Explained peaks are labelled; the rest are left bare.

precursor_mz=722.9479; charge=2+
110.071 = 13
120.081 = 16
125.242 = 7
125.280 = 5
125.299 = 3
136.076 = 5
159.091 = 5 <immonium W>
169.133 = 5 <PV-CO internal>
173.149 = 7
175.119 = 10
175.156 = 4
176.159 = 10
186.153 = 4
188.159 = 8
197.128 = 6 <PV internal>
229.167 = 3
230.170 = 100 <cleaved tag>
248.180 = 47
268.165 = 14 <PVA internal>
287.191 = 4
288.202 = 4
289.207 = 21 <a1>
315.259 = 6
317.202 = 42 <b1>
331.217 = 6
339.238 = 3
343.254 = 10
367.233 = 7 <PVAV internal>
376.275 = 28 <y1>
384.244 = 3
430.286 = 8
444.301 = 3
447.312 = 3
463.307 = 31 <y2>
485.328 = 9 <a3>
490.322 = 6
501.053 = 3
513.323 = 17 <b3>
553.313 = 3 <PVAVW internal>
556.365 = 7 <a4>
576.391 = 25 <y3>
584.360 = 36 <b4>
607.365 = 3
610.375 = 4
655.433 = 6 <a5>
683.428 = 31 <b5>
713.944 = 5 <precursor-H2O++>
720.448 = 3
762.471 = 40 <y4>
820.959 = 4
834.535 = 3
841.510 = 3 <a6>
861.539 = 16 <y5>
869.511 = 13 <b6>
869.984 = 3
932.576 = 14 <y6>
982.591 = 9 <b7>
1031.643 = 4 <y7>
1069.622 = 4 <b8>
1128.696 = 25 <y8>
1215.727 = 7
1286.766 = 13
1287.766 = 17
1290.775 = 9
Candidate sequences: {"[+229.1629]-SPVAVWLSK[+229.1629]": "confident, 99%"}
Calculated mass: 1443.8855 Da | Error: -3.0 ppm | Intensity explained: 66% | From protein: Rieske (Fe-S) domain containing (RFESD, A0A8C5FIL5) | Residues: 114-122 | Order not shown by the fragments: none

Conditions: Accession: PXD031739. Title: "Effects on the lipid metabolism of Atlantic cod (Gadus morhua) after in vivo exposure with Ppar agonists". Sample species: Gadus morhua. Peptides were produced with trypsin as the protease. Instrument = Q Exactive; fragmentation = HCD.